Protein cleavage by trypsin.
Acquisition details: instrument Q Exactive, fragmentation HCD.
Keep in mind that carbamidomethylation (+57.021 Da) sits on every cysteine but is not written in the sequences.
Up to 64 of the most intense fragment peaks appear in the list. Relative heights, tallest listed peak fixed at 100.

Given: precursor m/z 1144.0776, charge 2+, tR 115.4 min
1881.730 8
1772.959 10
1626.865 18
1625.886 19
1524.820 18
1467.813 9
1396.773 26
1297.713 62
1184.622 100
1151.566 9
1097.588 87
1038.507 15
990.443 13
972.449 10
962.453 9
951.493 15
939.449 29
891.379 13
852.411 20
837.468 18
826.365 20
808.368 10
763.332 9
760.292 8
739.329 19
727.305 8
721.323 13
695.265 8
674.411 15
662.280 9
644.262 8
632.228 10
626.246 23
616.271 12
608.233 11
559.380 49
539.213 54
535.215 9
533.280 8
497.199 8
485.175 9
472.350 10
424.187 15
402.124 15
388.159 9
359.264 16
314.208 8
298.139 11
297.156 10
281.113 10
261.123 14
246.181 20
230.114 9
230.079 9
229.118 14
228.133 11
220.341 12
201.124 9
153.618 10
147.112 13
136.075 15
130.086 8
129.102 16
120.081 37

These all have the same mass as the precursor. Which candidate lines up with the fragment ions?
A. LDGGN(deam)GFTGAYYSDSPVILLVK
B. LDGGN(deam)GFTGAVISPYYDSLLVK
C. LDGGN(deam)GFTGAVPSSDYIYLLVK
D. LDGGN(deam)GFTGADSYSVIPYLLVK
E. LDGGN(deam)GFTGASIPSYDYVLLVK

B
For the b and y ions, the match counts are 13 for A, 20 for B, 15 for C, 13 for D and 13 for E.

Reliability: fairly confident, 95%
Labelled peaks: 120.081 imm. F, 129.102 y1-H2O, 130.086 y1-NH3, 136.075 imm. Y, 147.112 y1, 201.124 a2, 228.133 internal-GAV, 229.118 b2, 230.079 internal-DGG, 230.114 internal-TGA, 246.181 y2, 261.123 internal-PY, 314.208 internal-SLL, 359.264 y3, 424.187 internal-PYY, 472.350 y4, 497.199 b6-H2O, 539.213 internal-PYYD, 559.380 y5, 626.246 internal-PYYDS, 644.262 b7-H2O, 662.280 b7, 674.411 y6, 739.329 internal-PYYDSL, 763.332 b8, 837.468 y7, 891.379 b10, 962.453 a11, 972.449 b11-H2O, 990.443 b11, 1097.588 y9, 1184.622 y10, 1297.713 y11, 1396.773 y12, 1467.813 y13, 1524.820 y14, 1625.886 y15, 1772.959 y16